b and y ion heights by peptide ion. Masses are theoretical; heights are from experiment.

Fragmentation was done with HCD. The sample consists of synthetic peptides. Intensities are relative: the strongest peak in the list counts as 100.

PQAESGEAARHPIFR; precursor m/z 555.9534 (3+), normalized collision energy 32
175.1190	6	y1
226.1186	20	b2
266.6657	1	y4^2
297.1557	5	b3
322.1874	1	y2
413.2458	1	y6^2
426.1983	2	b4
448.7643	1	y7^2
484.2829	6	y8^2
499.2385	1	b10^2
513.2303	1	b5
532.3242	4	y4
548.8041	1	y9^2
567.7679	1	b11^2
577.3149	5	y10^2
616.2944	1	b12^2
620.8309	19	y11^2
669.3831	3	y5
672.8364	1	b13^2
685.3522	20	y12^2
720.8707	100	y13^2
746.3706	1	b14^2
784.9000	40	y14^2

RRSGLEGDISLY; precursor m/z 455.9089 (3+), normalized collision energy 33
182.0812	77	y1
295.1652	6	y2
350.1985	5	b6^2
436.2227	100	b8^2
492.7647	13	b9^2
536.2807	39	b10^2
592.8228	7	b11^2
871.4380	2	b8

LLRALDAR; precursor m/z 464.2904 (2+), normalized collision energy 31
175.1190	41	y1
227.1754	7	b2
246.1561	100	y2
351.2063	5	y6^2
361.1830	5	y3
383.2765	7	b3
407.7483	28	y7^2
474.2671	6	y4
545.3042	17	y5
567.3977	3	b5
682.4246	85	b6
753.4617	10	b7

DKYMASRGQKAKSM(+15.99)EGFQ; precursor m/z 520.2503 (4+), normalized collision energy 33
147.0764	100	y1
244.1292	42	b2
294.1448	8	y2
407.1925	20	b3
412.8766	1	b11^3
426.7053	5	b7^2
455.5750	1	b12^3
484.5856	1	b13^3
514.2560	1	y14^3
519.2453	2	b9^2
533.5974	3	b14^3
538.2330	4	b4
557.9362	3	y15^3
576.6116	5	b15^3
583.2928	3	b10^2
585.2846	3	y10^2
595.6188	33	b16^3
609.2701	3	b5
612.2906	4	y16^3
618.8113	1	b11^2
644.6416	23	b17^3
696.3021	1	b6
770.8805	2	y14^2
799.8925	3	b14^2
836.4007	5	y15^2
864.4138	1	b15^2
892.9246	2	b16^2
909.4247	1	b8

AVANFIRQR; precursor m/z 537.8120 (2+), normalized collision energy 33
171.1128	83	b2
175.1190	100	y1
242.1499	16	b3
303.1775	22	y2
356.1928	17	b4
360.2192	12	y5^2
417.2407	20	y6^2
452.7592	62	y7^2
459.2786	11	y3
502.2934	20	y8^2
503.2613	11	b5
572.3627	12	y4
772.4464	24	b7
833.4741	16	y6
900.5050	21	b8
904.5112	37	y7

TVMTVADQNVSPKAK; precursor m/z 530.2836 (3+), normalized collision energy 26
147.1128	2	y1
201.1234	29	b2
218.1499	2	y2
265.6685	1	y5^2
315.2027	1	y6^2
332.1638	3	b3
346.2449	1	y3
372.2242	1	y7^2
433.2115	1	b4
436.2534	1	y8^2
443.2976	6	y4
493.7669	2	y9^2
529.2855	13	y10^2
530.3297	12	y5
532.2800	1	b5
578.8196	16	y11^2
603.3171	1	b6
629.3435	25	y12^2
629.3981	3	y6
686.3505	6	b13^2
694.8638	100	y13^2
718.3440	1	b7
743.4410	4	y7
744.3979	2	y14^2
871.4996	2	y8
960.4455	1	b9
986.5266	4	y9
1057.5636	6	y10
1156.6321	2	y11
1243.5988	1	b12
1257.6797	1	y12

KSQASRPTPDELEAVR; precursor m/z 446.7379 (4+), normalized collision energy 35
173.1159	2	y3^2
175.1190	75	y1
216.1343	4	b2
274.1874	18	y2
345.2245	60	y3
415.2299	6	b4
428.7354	28	b8^2
474.2671	100	y4
534.7753	67	b10^2
587.3511	17	y5
599.2966	61	b11^2
641.8411	10	y11^2
655.8386	6	b12^2
658.3631	4	b6
716.3937	3	y6

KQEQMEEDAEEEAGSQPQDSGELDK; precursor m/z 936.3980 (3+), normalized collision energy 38
147.1128	13	y1
257.1608	4	b2
262.1397	24	y2
375.2238	17	y3
386.2034	5	b3
494.7327	14	y9^2
504.2664	4	y4
509.7109	3	b8^2
514.2620	5	b4
561.2878	17	y5
609.7508	6	b10^2
645.3025	14	b5
648.3199	30	y6
763.3469	28	y7
774.3451	14	b6
891.4054	8	y8
903.3876	8	b7
988.4582	100	y9
1018.4146	22	b8
1089.4517	15	b9
1203.5488	4	y11
1218.4943	18	b10
1260.5702	10	y12
1331.6074	5	y13
1347.5369	8	b11

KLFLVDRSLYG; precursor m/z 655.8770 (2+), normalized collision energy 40
239.1026	12	y2
242.1863	12	b2
352.1867	1	y3
389.2547	7	b3
436.7713	2	b7^2
480.2873	2	b8^2
502.3388	3	b4
595.3198	44	y5
710.3468	23	y6
809.4152	48	y7
922.4993	51	y8
959.5673	1	b8
1069.5676	100	y9
1182.6517	40	y10

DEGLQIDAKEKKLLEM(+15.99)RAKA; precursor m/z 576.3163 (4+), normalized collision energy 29
218.1499	7	y2
245.0768	30	b2
296.6654	2	y5^2
302.0983	16	b3
415.1823	2	b4
417.7287	1	y7^2
474.2708	2	y8^2
511.3045	7	y13^3
538.3182	2	y9^2
549.6468	5	y14^3
570.9806	29	b15^3
587.3415	13	y15^3
592.3235	2	y5
602.3657	2	y10^2
630.0276	20	y16^3
666.8870	2	y11^2
667.7224	10	y17^3
686.7295	100	y18^3
721.3661	2	y6
729.7437	2	y19^3
730.9345	1	y12^2
738.4034	2	b19^3
766.4531	4	y13^2
823.9666	9	y14^2
834.4502	2	y7
880.5085	9	y15^2
944.5378	4	y16^2
947.5342	2	y8

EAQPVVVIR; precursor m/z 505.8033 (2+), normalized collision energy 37
175.1190	18	y1
201.0870	3	b2
288.2030	7	y2
329.1456	3	b3
341.7342	4	y6^2
387.2714	15	y3
486.3398	24	y4
585.4083	14	y5
682.4610	100	y6
810.5196	4	y7

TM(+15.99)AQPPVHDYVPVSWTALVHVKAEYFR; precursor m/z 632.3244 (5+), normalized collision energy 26
175.1190	8	y1
249.0903	16	b2
320.1275	9	b3
444.9189	4	y11^3
448.1860	20	b4
478.6015	11	y12^3
485.2507	3	y3
497.2266	6	b9^2
525.2800	16	y8^2
540.6279	4	y13^3
569.6386	12	y14^3
574.8142	13	y9^2
578.7582	33	b10^2
614.2933	26	y4
628.2924	100	b11^2
631.3562	29	y10^2
635.0123	17	y16^3
666.8748	66	y11^2
676.8188	13	b12^2
685.3304	9	y5
717.3986	84	y12^2
726.3530	7	b13^2
769.8690	10	b14^2
782.3964	4	b21^3
806.4182	4	y20^3
810.4383	28	y13^2
813.4254	12	y6
853.9543	46	y14^2
952.0149	6	y16^2
1049.5527	8	y8
1156.5092	4	b10
1255.5776	18	b11